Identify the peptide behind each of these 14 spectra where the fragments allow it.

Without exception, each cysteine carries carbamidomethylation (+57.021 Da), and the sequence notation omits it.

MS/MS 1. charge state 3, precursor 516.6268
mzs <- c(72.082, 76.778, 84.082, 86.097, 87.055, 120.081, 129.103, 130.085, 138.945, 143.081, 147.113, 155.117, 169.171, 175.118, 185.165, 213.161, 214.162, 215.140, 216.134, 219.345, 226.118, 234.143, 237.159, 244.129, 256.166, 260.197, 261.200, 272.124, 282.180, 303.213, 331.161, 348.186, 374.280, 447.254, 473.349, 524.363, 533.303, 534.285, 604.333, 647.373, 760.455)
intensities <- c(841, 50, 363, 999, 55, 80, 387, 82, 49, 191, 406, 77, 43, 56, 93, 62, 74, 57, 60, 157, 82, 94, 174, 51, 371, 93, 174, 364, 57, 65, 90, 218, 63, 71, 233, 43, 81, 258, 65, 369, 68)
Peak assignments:
86.10 → L/I immonium
72.08 → V immonium
147.11 → y1+
129.10 → y1-H2O+
647.37 → y6+
272.12 → GDV internal
84.08 → K-NH3 immonium
534.29 → y5+
348.19 → y3+
234.14 → y2+
185.17 → VI-CO internal
331.16 → y3-NH3+
130.09 → y1-NH3+
447.25 → y4+
760.46 → y7+
213.16 → VI internal
216.13 → y2-H2O+
87.06 → N immonium
Proposed sequence: [Acetyl]-KMKSGDVILSVNSK (90%)

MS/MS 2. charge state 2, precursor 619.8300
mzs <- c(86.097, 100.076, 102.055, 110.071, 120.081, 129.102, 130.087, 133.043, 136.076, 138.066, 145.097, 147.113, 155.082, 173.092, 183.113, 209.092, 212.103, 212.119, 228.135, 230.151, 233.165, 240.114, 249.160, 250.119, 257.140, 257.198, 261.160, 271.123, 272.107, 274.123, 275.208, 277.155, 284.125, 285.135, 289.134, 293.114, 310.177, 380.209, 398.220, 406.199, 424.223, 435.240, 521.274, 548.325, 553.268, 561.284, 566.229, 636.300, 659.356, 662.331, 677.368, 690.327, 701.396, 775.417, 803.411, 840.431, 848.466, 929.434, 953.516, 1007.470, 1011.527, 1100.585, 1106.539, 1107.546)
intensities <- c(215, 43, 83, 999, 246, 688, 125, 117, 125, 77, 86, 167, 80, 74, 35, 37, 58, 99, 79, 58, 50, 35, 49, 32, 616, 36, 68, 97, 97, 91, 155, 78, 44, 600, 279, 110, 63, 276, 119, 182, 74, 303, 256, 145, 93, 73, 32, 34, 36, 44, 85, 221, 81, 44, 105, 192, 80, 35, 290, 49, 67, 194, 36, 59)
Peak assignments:
110.07 → H immonium
129.10 → y1-H2O+
257.14 → a2+
285.14 → b2+
435.24 → y3+
953.52 → y7+
289.13 → CK internal
380.21 → b3-H2O+
120.08 → F immonium
690.33 → b5+
86.10 → L/I immonium
1100.59 → y8+
840.43 → y6+
406.20 → LYE internal
147.11 → y1+
275.21 → y2+
548.33 → y4+
136.08 → Y immonium
130.09 → y1-NH3+
398.22 → b3+
133.04 → C(cam) immonium
293.11 → YE internal
803.41 → b6+
553.27 → FLYE internal
274.12 → IC internal
677.37 → y5+
102.06 → E immonium
277.16 → LY internal
424.22 → FLY internal
561.28 → b4+
261.16 → FL internal
233.17 → FL-CO internal
249.16 → LY-CO internal
775.42 → a6+
662.33 → a5+
257.20 → y2-H2O+
659.36 → y5-H2O+
566.23 → YEIC internal
Proposed sequence: HFLYEICKK isolated at M+1 (90%)

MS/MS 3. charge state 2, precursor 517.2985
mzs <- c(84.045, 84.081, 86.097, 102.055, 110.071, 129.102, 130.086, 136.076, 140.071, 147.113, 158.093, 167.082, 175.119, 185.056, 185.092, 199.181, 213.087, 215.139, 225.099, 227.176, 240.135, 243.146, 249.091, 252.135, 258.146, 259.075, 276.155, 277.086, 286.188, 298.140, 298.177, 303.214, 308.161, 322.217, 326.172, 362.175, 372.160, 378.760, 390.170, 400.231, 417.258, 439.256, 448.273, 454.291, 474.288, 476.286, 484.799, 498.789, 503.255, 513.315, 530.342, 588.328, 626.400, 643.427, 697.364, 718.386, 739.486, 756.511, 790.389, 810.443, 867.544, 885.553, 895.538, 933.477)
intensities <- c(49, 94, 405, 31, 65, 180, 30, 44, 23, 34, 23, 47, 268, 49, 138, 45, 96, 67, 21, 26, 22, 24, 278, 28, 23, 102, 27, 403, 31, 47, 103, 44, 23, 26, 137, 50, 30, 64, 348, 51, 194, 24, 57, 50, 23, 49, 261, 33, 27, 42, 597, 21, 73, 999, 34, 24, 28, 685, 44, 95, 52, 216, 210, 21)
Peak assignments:
643.43 → y5+
756.51 → y6+
530.34 → y4+
86.10 → L/I immonium
277.09 → b2+
390.17 → b3+
249.09 → a2+
175.12 → y1+
484.80 → precursor-CH4SO++
885.55 → y7+
417.26 → y3+
326.17 → b3-CH4SO+
259.08 → b2-H2O+
213.09 → b2-CH4SO+
84.08 → K-NH3 immonium
626.40 → y5-NH3+
378.76 → y6++
867.54 → y7-H2O+
400.23 → y3-NH3+
362.18 → a3+
84.05 → E-H2O immonium
199.18 → II-CO internal
303.21 → y2+
513.32 → y4-NH3+
102.06 → E immonium
286.19 → y2-NH3+
372.16 → b3-H2O+
739.49 → y6-NH3+
503.26 → b4+
227.18 → II internal
322.22 → y5++
439.26 → b4-CH4SO+
243.15 → NK internal
158.09 → y1-NH3+
Proposed sequence: M[Oxidation]EIILNKR isolated at M+1 (99%)

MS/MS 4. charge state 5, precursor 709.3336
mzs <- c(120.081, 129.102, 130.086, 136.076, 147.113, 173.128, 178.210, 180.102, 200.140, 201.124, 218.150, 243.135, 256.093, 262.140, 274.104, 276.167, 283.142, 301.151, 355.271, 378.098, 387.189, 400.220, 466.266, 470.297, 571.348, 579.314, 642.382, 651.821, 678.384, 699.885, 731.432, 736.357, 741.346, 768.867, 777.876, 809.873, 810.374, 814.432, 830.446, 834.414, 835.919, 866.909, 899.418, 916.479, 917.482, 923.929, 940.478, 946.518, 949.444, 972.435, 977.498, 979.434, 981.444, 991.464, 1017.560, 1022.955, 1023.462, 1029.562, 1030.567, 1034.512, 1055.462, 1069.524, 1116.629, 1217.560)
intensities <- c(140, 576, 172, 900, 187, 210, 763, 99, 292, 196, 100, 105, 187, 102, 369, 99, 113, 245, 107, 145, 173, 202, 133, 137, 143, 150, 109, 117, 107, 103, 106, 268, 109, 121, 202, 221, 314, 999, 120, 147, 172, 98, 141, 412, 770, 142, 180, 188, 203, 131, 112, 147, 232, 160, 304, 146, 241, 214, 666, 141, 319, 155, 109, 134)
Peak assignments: -
Proposed sequence: no confident match

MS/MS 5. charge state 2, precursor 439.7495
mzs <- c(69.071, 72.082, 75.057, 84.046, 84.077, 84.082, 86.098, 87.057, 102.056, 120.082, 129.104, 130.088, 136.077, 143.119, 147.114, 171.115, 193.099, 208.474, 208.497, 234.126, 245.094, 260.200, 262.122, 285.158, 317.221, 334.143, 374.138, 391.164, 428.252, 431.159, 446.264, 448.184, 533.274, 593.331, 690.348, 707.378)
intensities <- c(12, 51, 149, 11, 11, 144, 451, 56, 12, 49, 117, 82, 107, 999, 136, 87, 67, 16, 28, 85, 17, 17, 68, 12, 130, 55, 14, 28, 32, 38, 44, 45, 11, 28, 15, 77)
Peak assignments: -
Proposed sequence: no confident match

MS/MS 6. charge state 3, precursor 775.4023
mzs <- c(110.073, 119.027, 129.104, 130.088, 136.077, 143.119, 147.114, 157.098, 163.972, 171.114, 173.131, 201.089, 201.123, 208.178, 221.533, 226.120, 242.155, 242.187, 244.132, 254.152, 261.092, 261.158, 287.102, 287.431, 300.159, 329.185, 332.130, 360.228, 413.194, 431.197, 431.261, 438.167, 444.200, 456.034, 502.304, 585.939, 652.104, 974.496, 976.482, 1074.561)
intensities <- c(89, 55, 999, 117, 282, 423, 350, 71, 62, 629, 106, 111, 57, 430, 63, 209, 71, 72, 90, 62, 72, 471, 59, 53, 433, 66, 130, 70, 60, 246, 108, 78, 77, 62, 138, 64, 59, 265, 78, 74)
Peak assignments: -
Proposed sequence: no peptide assigned

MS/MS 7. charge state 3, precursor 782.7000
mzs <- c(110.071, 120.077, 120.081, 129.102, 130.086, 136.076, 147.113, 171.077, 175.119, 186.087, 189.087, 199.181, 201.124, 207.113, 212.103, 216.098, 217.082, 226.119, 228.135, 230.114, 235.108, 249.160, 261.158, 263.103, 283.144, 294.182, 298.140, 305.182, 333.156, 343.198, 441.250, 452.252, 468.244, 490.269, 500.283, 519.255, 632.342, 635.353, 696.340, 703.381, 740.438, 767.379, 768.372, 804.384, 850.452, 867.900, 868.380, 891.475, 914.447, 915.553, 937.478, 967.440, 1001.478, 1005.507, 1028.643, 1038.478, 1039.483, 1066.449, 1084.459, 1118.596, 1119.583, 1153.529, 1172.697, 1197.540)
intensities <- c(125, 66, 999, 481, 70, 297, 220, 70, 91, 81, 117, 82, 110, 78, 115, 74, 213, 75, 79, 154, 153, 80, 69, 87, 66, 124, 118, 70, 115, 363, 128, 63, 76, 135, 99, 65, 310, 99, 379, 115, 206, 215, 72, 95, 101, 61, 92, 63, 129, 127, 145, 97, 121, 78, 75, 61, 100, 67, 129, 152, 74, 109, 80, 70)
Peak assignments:
120.08 → F immonium
129.10 → y1-H2O+
696.34 → y6+
632.34 → y6-CH4SO+
147.11 → y1+
767.38 → y7+
217.08 → b2+
937.48 → y9-CH4SO+
914.45 → y8+
1084.46 → b9+
294.18 → y2+
1001.48 → y9+
189.09 → a2+
703.38 → y7-CH4SO+
850.45 → y8-CH4SO+
868.38 → b7+
768.37 → y7+ iso1
130.09 → y1-NH3+
1197.54 → b10+
1066.45 → b9-H2O+
519.26 → FNKE internal
452.25 → y4+
Proposed sequence: TDFDFNKESLFSFAPM[Oxidation]TGFK isolated at M+1 (99%)

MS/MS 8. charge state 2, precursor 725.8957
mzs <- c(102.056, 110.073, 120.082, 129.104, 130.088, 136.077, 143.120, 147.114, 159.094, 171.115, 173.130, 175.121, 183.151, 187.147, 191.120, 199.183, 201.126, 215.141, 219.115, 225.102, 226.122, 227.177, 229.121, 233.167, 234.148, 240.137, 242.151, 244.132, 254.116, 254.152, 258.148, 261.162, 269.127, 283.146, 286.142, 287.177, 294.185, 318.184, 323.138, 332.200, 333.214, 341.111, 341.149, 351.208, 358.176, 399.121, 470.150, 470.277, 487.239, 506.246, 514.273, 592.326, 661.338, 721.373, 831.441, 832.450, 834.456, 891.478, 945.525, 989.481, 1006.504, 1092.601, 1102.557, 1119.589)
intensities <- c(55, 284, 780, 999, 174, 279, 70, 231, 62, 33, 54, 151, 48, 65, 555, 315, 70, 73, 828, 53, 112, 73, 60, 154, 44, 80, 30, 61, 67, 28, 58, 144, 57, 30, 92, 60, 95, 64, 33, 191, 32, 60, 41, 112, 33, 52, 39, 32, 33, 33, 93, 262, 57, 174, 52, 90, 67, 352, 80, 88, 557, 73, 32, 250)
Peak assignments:
219.12 → b2+
120.08 → F immonium
1006.50 → y9+
191.12 → a2+
891.48 → y8+
199.18 → IL-CO internal
592.33 → y5+
1119.59 → y10+
332.20 → b3+
721.37 → y6+
233.17 → FI-CO internal
175.12 → y1+
261.16 → FI internal
286.14 → LN[Deamidated]G internal
989.48 → y9-NH3+
227.18 → IL internal
201.13 → LN[Deamidated]-CO internal
143.12 → GI-CO internal
834.46 → y7+
229.12 → LN[Deamidated] internal
102.06 → E immonium
171.12 → GI internal
1102.56 → y10-NH3+
Proposed sequence: AFILN[Deamidated]GIEGFNVR (99%)

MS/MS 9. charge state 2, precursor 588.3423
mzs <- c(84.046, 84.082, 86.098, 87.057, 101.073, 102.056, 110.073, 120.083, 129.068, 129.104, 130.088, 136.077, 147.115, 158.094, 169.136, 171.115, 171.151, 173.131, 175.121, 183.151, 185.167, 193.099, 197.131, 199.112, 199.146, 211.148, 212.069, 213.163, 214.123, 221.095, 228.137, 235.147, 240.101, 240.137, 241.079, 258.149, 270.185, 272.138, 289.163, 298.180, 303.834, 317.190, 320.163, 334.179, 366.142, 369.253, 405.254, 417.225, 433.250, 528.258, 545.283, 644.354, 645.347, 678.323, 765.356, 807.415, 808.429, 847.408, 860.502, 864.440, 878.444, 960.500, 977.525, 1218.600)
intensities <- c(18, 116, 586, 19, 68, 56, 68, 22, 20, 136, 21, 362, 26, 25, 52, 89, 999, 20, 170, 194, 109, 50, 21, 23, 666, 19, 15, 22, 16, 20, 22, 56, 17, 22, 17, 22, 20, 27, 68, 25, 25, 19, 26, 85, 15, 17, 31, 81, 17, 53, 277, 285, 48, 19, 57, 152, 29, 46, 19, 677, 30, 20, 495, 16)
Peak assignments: -
Proposed sequence: no peptide assigned

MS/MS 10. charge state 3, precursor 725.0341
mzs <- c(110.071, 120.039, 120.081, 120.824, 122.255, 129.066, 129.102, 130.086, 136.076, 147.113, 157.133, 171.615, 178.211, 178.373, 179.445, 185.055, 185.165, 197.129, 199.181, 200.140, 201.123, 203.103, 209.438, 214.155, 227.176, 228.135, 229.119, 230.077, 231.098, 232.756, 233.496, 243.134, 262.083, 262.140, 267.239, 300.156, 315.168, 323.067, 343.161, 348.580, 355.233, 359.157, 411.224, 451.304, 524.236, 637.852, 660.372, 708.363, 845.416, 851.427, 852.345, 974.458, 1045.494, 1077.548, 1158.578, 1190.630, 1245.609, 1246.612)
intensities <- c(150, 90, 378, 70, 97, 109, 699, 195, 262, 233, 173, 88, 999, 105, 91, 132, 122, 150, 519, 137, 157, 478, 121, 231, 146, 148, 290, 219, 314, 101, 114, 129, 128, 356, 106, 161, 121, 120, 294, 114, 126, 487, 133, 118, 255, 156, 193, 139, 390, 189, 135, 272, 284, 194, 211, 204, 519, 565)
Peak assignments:
129.10 → y1-H2O+
1246.61 → y11+ iso1
1245.61 → y11+
359.16 → b3+
203.10 → a2+
845.42 → y7+
120.08 → F immonium
262.14 → y2+
231.10 → b2+
343.16 → IDN internal
1045.49 → y9+
974.46 → y8+
524.24 → y4+
147.11 → y1+
1158.58 → y10+
130.09 → y1-NH3+
110.07 → H immonium
708.36 → y6+
355.23 → QII internal
315.17 → NIS internal
Proposed sequence: TEQIIDNISLAEHAIFDDK isolated at M+1 (90%)

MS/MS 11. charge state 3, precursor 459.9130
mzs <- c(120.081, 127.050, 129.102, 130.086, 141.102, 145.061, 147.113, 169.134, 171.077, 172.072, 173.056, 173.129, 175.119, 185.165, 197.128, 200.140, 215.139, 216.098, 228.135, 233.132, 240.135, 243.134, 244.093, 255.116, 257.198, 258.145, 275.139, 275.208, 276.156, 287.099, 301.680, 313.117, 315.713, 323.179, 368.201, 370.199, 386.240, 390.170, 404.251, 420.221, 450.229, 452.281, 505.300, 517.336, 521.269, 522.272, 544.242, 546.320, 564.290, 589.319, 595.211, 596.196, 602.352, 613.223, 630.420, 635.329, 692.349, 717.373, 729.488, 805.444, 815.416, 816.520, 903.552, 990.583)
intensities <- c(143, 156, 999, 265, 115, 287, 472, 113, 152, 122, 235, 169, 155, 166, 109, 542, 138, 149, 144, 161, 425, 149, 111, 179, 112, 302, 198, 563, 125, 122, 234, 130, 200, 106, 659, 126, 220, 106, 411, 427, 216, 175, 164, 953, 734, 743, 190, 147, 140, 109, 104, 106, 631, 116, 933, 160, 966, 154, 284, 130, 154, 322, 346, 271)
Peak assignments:
129.10 → y1-H2O+
517.34 → y4+
630.42 → y5+
275.21 → y2+
147.11 → y1+
404.25 → y3+
903.55 → y8+
816.52 → y7+
145.06 → a2+
729.49 → y6+
990.58 → y9+
130.09 → y1-NH3+
173.06 → b2+
386.24 → y3-H2O+
315.71 → y5++
452.28 → y8++
546.32 → y10++
287.10 → b3+
257.20 → y2-H2O+
Proposed sequence: N[Deamidated]GNTSSSVILEKK (75%); else NGN[Deamidated]TSSSVILEKK (20%)
These differ only in where the modification sits.

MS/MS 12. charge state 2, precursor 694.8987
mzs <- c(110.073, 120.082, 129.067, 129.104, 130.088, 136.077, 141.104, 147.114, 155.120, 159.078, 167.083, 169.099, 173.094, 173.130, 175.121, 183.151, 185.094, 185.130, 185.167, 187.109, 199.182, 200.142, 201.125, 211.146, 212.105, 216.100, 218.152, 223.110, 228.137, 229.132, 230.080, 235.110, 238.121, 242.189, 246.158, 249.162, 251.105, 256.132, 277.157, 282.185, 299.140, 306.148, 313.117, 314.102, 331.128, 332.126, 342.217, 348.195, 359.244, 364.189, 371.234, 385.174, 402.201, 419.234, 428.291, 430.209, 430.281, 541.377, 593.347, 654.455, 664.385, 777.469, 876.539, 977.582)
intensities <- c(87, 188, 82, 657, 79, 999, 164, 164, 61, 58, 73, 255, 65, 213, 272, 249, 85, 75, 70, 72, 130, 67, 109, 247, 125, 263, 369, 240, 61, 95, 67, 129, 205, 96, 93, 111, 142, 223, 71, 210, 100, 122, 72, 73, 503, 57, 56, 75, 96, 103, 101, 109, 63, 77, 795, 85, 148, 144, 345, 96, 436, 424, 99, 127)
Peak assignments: -
Proposed sequence: unassigned

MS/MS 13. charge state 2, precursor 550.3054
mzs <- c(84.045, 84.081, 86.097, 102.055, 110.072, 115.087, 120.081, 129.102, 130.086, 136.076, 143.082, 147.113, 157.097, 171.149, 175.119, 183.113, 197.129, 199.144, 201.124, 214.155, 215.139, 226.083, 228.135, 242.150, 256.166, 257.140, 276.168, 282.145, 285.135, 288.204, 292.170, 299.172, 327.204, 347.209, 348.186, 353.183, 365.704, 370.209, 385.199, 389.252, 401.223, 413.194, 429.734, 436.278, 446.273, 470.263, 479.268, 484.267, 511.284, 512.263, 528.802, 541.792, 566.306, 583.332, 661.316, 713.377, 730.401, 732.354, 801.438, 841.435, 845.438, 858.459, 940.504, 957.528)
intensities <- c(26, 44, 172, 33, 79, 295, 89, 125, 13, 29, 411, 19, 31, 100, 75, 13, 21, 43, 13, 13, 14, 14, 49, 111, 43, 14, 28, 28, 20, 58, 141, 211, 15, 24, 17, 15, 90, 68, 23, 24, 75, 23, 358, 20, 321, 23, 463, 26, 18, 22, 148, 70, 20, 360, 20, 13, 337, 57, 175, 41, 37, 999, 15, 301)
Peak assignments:
858.46 → y8+
479.27 → y9++
583.33 → y5+
429.73 → y8++
730.40 → y6+
446.27 → y4+
957.53 → y9+
801.44 → y7+
86.10 → L/I immonium
292.17 → y5++
129.10 → VG-CO internal
365.70 → y6++
120.08 → F immonium
110.07 → H immonium
401.22 → y7++
175.12 → y1+
228.14 → VGA internal
841.44 → y8-NH3+
157.10 → VG internal
276.17 → y2+
389.25 → y3+
470.26 → y9-H2O++
413.19 → GAFH internal
197.13 → LT-H2O internal
285.14 → FH internal
566.31 → y5-NH3+
940.50 → y9-NH3+
257.14 → FH-CO internal
215.14 → LT internal
713.38 → y6-NH3+
Proposed sequence: [Acetyl]-VVGAFHGLTR isolated at M+1 (90%)

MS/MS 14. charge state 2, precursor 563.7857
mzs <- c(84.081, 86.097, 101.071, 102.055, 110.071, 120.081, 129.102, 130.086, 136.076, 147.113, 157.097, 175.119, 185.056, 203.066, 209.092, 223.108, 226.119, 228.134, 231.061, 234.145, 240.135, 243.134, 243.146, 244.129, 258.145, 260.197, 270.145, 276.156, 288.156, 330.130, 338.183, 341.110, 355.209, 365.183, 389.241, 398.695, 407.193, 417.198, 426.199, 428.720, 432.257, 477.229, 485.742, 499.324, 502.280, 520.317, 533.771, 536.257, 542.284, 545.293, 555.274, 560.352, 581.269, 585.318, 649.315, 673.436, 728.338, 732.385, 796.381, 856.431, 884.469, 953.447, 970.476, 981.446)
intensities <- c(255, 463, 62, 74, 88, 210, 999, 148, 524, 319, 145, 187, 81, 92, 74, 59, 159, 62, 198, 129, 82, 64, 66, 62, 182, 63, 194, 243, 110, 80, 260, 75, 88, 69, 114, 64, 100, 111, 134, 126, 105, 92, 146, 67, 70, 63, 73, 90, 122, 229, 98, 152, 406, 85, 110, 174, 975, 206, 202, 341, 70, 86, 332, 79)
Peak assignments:
728.34 → y5+
136.08 → Y immonium
86.10 → L/I immonium
581.27 → y4+
856.43 → y6+
970.48 → y7+
338.18 → y2+
84.08 → K-NH3 immonium
120.08 → F immonium
270.15 → b2+
175.12 → y1+
485.74 → y7++
428.72 → y6++
477.23 → y7-NH3++
953.45 → y7-NH3+
102.06 → E immonium
243.15 → NK internal
Proposed sequence: [Acetyl]-INKFNEYR isolated at M+1 (90%)

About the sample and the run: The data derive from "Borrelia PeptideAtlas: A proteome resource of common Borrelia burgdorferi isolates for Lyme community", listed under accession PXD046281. The sample was prepared from Borreliella burgdorferi. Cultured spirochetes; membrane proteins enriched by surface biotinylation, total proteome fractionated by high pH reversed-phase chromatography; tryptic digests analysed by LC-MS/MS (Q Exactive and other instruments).